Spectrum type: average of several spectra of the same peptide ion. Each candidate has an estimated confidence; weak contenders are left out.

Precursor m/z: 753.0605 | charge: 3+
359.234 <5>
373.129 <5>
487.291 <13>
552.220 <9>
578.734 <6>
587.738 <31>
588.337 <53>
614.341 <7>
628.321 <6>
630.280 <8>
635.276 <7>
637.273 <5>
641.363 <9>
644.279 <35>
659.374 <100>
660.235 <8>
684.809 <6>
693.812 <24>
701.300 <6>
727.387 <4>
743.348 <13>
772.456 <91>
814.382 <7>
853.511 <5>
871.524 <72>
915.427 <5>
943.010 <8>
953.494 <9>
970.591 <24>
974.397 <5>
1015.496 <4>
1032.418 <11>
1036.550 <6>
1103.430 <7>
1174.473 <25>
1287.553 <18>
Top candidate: DAGETGEGKEEALVVLATQLAR
Confidence in the match: 99%
Modifications: none; Chemical formula: C95H161N27O36; Cleavages seen: 12 of 21; Order not shown by the fragments: D1-E4, T5-E7, G8-E10, L20-R22
Matched peaks: y3 359.234, b4 373.129, y4 487.291, b11++ 552.220, b12-H2O++ 578.734, b12++ 587.738, y5 588.337, b13-H2O++ 635.276, y6-H2O 641.363, b13++ 644.279, y6 659.374, b7 660.235, b14-H2O++ 684.809, b14++ 693.812, b15++ 743.348, y7 772.456, y8-H2O 853.511, y8 871.524, y18++ 943.010, y9 970.591, b10 974.397, b11 1103.430, b12 1174.473, b13 1287.553

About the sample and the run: The material is from Zea mays. Method used for fragmentation: CID.